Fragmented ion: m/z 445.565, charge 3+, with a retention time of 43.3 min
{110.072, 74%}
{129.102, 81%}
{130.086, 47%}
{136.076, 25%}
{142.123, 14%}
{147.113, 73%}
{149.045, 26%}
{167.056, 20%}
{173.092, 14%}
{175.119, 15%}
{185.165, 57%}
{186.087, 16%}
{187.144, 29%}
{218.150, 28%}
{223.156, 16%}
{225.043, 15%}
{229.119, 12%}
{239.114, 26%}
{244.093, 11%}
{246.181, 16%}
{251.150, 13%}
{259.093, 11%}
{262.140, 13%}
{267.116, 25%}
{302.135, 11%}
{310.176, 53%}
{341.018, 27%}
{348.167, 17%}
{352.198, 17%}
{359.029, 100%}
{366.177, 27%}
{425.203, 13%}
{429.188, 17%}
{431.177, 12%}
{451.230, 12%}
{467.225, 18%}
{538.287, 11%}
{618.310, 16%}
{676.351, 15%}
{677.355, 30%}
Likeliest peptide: KADDAVTLDTTGK 0.60
Interpreted peaks:
mz,ion
129.10,y1-H2O
130.09,y1-NH3
147.11,y1

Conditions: Organism(s): Staphylococcus aureus. Experimental condition: strain: SA191REV (sequence type 239); material: cells; medium: LB. Proteins were proteolysed with trypsin. Instrument: Q Exactive HF.